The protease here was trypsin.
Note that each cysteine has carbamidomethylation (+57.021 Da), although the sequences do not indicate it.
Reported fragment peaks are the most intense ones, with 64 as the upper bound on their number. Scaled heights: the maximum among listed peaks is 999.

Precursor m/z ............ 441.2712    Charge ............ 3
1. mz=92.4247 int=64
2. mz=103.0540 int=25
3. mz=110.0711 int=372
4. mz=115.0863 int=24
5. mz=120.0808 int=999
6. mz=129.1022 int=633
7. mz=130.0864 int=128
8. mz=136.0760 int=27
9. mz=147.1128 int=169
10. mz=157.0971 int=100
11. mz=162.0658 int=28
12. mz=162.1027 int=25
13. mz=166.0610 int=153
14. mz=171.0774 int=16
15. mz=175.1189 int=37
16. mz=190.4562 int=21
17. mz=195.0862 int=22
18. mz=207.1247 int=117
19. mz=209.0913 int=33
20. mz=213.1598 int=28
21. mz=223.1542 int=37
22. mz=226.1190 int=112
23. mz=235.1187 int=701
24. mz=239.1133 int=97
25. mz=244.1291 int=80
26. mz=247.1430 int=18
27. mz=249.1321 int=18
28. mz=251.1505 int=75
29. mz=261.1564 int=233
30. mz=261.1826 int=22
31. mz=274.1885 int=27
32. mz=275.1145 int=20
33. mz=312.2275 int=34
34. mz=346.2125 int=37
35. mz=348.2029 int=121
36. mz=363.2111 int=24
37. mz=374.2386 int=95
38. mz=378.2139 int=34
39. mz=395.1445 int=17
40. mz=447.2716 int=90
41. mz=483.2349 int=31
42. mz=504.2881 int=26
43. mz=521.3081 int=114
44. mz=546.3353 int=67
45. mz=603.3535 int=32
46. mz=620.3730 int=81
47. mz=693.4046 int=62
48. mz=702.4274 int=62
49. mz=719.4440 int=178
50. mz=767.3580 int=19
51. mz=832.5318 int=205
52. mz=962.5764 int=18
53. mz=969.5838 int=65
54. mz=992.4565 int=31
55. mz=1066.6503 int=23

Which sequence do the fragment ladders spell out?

Since the precursor at m/z 441.2712 has charge 3+, its neutral mass is 1320.792 Da.

For the y series, read from the C-terminus and start from water plus a proton (19.018):
y1 147.1128: +128.0950 = K
y2 261.1564: +114.0436 = N
y3 374.2386: +113.0822 = L/I
y4 521.3081: +147.0695 = F
y5 620.3730: +99.0649 = V
y6 719.4440: +99.0710 = V
y7 832.5318: +113.0878 = L/I
y8 969.5838: +137.0520 = H
y9 1066.6503: +97.0665 = P
From the final y ion to the full peptide (MH+): 255.15 = a gap, left open

b series (read from the N-terminus; start 1.007, a proton):
b 157.0971: +156.0898 = a gap, perhaps R, or G + V
b 603.3535: +446.2564 = a gap, left open
b 702.4274: +99.0739 = V

Across the two ladders, b 157.0971 to the complement of y 1066.6503: 99.06 = V

That gives (156.0898 Da)VPHLVVFLNK; these steps do not settle the rest. L stands for leucine or isoleucine, which have the same mass.

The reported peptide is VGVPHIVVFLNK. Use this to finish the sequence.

156.0898: VG, 156.090 by calculation
The peptide's calculated mass is 1320.792 Da.

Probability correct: 99%
Peak annotations: 120.0808 is imm(F) | 235.1187 is internal PH | 129.1022 is a2 | 110.0711 is imm(H) | 261.1564 is y2 | 832.5318 is y7 | 719.4440 is y6 | 147.1128 is y1 | 130.0864 is y1-NH3 | 348.2029 is internal PHI | 207.1247 is internal PH-CO | 521.3081 is y4 | 157.0971 is b2 | 374.2386 is y3 | 447.2716 is internal VPHI | 620.3730 is y5 | 244.1291 is y2-NH3 | 251.1505 is internal HI | 546.3353 is internal PHIVV | 969.5838 is y8 | 702.4274 is b7 | 693.4046 is internal PHIVVF | 223.1542 is internal HI-CO | 346.2125 is internal VVF | 312.2275 is internal IVV | 603.3535 is b6 | 213.1598 is internal IV | 504.2881 is y4-NH3 | 1066.6503 is y9 | 247.1430 is internal VF